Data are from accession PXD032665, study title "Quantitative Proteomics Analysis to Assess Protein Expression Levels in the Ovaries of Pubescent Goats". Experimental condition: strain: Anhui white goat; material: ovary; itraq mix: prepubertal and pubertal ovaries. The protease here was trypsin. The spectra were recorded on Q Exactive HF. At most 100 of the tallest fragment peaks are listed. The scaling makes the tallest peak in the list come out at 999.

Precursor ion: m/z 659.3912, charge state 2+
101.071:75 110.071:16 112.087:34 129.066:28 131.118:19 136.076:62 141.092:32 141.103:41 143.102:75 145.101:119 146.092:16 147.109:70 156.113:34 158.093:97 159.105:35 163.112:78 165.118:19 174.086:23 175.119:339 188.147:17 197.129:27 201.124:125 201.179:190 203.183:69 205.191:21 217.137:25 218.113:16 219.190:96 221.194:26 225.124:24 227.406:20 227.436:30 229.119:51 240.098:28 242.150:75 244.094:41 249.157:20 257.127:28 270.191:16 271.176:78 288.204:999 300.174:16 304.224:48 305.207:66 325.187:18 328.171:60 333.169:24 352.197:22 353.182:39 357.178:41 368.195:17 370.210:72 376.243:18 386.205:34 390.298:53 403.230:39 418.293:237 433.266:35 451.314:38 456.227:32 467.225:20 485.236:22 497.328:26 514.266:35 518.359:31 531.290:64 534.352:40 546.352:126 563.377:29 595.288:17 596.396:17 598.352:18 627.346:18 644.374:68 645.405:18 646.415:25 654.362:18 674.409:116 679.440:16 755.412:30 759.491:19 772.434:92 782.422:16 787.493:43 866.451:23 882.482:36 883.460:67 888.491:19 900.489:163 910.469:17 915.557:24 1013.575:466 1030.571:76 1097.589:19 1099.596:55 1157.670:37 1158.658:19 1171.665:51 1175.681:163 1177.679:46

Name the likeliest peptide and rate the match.
  (itraq8)-LQQLQDLR: 99%

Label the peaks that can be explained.
288.204 -> y2, 175.119 -> y1, 418.293 -> b1, 900.489 -> y7, 546.352 -> b2, 201.124 -> DL-CO internal, 674.409 -> b3, 158.093 -> y1-NH3, 772.434 -> y6, 271.176 -> y2-NH3, 1030.571 -> b6, 101.071 -> immonium Q, 242.150 -> QL internal, 370.210 -> QQL internal, 644.374 -> y5, 883.460 -> y7-NH3, 531.290 -> y4, 390.298 -> a1, 229.119 -> DL internal, 787.493 -> b4, 357.178 -> LQD internal, 244.094 -> QD internal, 403.230 -> y3, 882.482 -> y7-H2O, 514.266 -> y4-NH3, 386.205 -> y3-NH3, 112.087 -> immonium R-NH3, 518.359 -> a2, 755.412 -> y6-NH3, 646.415 -> a3, 915.557 -> b5, 485.236 -> QLQD internal, 627.346 -> y5-NH3, 270.191 -> y2-H2O

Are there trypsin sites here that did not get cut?
No missed cleavages.

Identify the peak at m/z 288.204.
The m/z 288.204 peak is y2, meaning the last 2 residues (LR), charge 1+.

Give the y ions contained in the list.
y1, y2, y3, y4, y5, y6 and y7.

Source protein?
Family with sequence similarity 180 member B (FAM180B, A0A452E7X3), residues 138 to 145 (shared; other genes: 1).